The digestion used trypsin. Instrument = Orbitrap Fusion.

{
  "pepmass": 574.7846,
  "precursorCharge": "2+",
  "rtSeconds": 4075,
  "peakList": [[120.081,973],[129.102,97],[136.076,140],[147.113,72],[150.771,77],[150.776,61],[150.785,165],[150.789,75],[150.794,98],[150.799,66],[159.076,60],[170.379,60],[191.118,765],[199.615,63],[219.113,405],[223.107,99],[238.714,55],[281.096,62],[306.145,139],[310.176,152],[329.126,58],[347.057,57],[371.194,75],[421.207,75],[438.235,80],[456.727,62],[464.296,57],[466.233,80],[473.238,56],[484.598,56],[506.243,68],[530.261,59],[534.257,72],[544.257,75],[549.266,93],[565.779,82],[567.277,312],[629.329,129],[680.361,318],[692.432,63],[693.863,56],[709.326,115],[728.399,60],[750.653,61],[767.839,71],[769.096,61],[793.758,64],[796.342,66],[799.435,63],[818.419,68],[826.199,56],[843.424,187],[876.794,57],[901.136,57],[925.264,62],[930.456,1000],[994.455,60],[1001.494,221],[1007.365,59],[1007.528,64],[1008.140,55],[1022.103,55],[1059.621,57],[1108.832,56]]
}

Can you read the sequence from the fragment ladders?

The precursor sits at m/z 574.7846 with charge 2+, so the neutral mass is 1147.555 Da.

Stepping through the y ions from the C-terminus, beginning from water plus a proton (19.018):
y1 147.113: +128.095 = K
y2 310.176: +163.063 = Y
y3 438.235: +128.059 = Q
y4 567.277: +129.042 = E
y5 680.361: +113.084 = L/I
y6 843.424: +163.063 = Y
y7 930.456: +87.032 = S
y8 1001.494: +71.038 = A
Spacing between the final y ion and MH+: 147.07 = F

Reading the b ions from the N-terminus, with a proton (1.007) as the start:
b2 219.113: +218.106 = possibly A + F (order not shown)
b3 306.145: +87.032 = S

The matched peptide is FASYLEQYK, calculated mass 1147.555 Da. Telling L from I takes more than these masses.

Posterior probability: 99%
Assigned peaks:
120.081,imm F
129.102,y1-H2O
136.076,imm Y
147.113,y1
159.076,int AS
191.118,a2
219.113,b2
306.145,b3
310.176,y2
371.194,int LEQ
421.207,y3-NH3
438.235,y3
456.727,y7-H2O++
534.257,int YLEQ
549.266,y4-H2O
565.779,prec-H2O++
567.277,y4
680.361,y5
843.424,y6
930.456,y7
1001.494,y8